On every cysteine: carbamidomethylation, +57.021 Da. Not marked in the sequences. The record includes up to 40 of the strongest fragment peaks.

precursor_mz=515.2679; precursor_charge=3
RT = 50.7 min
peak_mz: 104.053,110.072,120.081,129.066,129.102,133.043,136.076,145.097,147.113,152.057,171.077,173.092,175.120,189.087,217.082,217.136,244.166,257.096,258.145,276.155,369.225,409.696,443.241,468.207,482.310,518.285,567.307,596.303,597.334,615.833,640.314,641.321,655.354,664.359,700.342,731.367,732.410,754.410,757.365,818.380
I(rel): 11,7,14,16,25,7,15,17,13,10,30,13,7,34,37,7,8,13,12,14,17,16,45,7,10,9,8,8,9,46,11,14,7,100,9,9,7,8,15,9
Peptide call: TDPPSADKTLLEEK (0.99)
Modifications: none
Elemental formula: C66H110N16O26
Calculated mass: 1542.7777 Da
Bond coverage: 7 of 13
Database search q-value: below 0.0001
Protein match: GrpE protein homolog 1, mitochondrial (Grpel1, Q99LP6)
Protein's organism: Mus musculus
Precursor neutral mass: 1542.782 Da
Residues whose order the peaks leave open: T1-D2, S5-K8, T9-L10, L11-E12
Marked peaks: 129.102 [y1-H2O], 147.113 [y1], 189.087 [a2], 217.082 [b2], 258.145 [y2-H2O], 276.155 [y2], 443.241 [y12(3+)], 468.207 [int. PPSAD], 518.285 [y4], 567.307 [y10(2+)], 596.303 [int. PPSADK], 615.833 [y11(2+)], 655.354 [y12-H2O(2+)], 664.359 [y12(2+)], 732.410 [y6]
Likely co-fragmented peptide: TAVCDIPPR, charge 2, m/z 514.76; its peaks: 173.092 [b2], 175.120 [y1], 369.225 [y3], 482.310 [y4], 597.334 [y5], 757.365 [y6]

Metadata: The biological source of the sample is Mus musculus. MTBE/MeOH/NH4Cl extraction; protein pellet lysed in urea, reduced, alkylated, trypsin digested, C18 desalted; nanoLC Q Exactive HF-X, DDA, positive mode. Experimental condition: genotype: wild type; health: healthy. The proteins had been digested by trypsin. Acquisition details: instrument Q Exactive HF-X, fragmentation HCD.